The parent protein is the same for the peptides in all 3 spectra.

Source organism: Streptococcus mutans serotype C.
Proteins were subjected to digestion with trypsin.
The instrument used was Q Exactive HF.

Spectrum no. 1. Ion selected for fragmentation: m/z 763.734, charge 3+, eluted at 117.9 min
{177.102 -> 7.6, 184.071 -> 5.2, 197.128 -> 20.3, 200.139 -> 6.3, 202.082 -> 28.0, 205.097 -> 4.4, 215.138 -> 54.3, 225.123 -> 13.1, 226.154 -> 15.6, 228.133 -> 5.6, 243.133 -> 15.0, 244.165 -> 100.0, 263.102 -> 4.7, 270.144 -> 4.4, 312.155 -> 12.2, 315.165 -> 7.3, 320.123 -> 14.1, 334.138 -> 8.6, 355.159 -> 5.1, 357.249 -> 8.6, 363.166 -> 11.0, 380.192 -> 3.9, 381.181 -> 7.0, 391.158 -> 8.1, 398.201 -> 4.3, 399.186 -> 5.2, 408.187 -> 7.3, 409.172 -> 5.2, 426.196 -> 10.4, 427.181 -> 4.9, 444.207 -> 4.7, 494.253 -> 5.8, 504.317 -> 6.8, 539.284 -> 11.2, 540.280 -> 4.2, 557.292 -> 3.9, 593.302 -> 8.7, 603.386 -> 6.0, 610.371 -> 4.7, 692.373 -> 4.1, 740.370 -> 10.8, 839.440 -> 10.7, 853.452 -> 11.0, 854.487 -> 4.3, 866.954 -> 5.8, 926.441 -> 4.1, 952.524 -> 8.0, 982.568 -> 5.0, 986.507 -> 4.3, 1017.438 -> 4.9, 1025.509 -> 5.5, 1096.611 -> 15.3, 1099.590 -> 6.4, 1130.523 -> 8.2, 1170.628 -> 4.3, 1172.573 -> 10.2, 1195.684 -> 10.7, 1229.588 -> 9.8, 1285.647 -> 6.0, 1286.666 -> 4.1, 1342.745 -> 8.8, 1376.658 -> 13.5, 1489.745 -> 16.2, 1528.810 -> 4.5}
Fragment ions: 244.17 y2+, 357.25 y3+, 504.32 y4+, 603.39 y5+, 982.57 y8+, 1096.61 y9+, 1195.68 y10+, 1342.75 y11+, 1528.81 y13+, 866.95 y15++, 243.13 b2+, 444.21 b4+, 557.29 b5+, 226.15 y2-H2O+, 225.12 b2-H2O+, 312.16 b3-H2O+, 426.20 b4-H2O+, 427.18 b4-NH3+, 539.28 b5-H2O+, 215.14 a2+, 177.10 int GF-CO, 184.07 int SN-H2O, 200.14 int NL-CO, 202.08 int SN, 205.10 int GF, 228.13 int NL, 263.10 int FD, 315.17 int LSN, 320.12 int GFD, 334.14 int FDA, 380.19 int EHL, 391.16 int GFDA
First choice: ELSNLGFDAFVNEHLVFIPK - 0.99

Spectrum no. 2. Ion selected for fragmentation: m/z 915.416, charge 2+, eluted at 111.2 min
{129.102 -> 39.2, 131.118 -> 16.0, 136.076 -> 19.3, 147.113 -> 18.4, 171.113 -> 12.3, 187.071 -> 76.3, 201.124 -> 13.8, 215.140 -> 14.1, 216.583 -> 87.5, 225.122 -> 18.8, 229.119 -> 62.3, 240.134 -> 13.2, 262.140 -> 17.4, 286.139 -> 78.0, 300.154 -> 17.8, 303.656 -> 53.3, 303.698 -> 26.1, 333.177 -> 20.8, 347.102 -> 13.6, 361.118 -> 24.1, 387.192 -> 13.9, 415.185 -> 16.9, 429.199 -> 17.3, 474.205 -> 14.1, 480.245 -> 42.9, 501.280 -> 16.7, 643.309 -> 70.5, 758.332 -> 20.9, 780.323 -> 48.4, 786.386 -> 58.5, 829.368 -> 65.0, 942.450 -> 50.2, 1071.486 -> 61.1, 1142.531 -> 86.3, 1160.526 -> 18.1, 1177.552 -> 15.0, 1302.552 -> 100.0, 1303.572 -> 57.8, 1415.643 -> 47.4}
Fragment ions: 147.11 y1+, 262.14 y2+, 333.18 y3+, 480.25 y4+, 643.31 y5+, 758.33 y6+, 829.37 y7+, 942.45 y8+, 1071.49 y9+, 1142.53 y10+, 1302.55 y11+, 1415.64 y12+, 187.07 b2+, 286.14 b3+, 415.19 b4+, 129.10 y1-H2O+, 201.12 int EV-CO, 229.12 int EV, 300.15 int IAD, 361.12 int C(+57.02)AE, 429.20 int EIAD, 136.08 imm Y
First choice: GEVELC(+57.02)AEIADYFADK - 0.99

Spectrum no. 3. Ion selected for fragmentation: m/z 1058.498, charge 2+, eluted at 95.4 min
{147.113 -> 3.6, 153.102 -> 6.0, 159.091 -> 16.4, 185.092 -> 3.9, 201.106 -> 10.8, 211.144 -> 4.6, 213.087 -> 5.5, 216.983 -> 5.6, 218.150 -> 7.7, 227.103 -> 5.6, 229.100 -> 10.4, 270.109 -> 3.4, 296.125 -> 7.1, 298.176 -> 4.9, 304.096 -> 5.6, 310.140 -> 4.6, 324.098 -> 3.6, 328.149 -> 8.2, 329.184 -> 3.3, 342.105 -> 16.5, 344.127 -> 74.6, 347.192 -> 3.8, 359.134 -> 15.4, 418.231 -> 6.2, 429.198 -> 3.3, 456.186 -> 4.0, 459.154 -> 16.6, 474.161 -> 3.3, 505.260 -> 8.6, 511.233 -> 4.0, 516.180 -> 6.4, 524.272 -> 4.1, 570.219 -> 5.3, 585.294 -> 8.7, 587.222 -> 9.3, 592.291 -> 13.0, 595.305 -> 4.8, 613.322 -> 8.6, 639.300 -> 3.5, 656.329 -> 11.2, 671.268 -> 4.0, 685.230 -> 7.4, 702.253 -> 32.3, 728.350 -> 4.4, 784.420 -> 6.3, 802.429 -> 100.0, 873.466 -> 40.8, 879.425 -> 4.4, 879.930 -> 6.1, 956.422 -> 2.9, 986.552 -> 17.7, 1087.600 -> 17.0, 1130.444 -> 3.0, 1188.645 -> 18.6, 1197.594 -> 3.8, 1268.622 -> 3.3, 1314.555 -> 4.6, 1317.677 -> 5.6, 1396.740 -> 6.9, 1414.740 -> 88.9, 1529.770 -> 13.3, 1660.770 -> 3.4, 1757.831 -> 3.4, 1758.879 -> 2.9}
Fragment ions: 147.11 y1+, 218.15 y2+, 347.19 y3+, 418.23 y4+, 505.26 y5+, 592.29 y6+, 802.43 y8+, 873.47 y9+, 986.55 y10+, 1087.60 y11+, 1188.65 y12+, 1317.68 y13+, 1414.74 y14+, 1529.77 y15+, 879.43 y17++, 359.13 b3+, 456.19 b4+, 587.22 b5+, 702.25 b6+, 1130.44 b10+, 1314.56 b12+, 329.18 y3-H2O+, 784.42 y8-H2O+, 1396.74 y14-H2O+, 185.09 int DP-CO, 201.11 int PM-CO, 211.14 int PL, 213.09 int DP, 227.10 int PE, 229.10 int PM, 270.11 int GDP, 298.18 int PLS, 310.14 int PET-H2O, 328.15 int PET, 344.13 int DPM, 429.20 int PETT, 459.15 int DPMD, 570.22 int PMDPE, 671.27 int PMDPET, 159.09 imm W, 879.93 y17++ 13C
First choice: WGDPMDPETTLAPLSSAEAK - 0.99

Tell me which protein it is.
NAD-dependent succinate-semialdehyde dehydrogenase (IGS65_007430, A0AAX1K196).

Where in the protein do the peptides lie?
GEVELCAEIADYFADK (83-98), WGDPMDPETTLAPLSSAEAK (293-312), ELSNLGFDAFVNEHLVFIPK (438-457).

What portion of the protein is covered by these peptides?
They cover 12% of the protein, 56 of its 458 residues.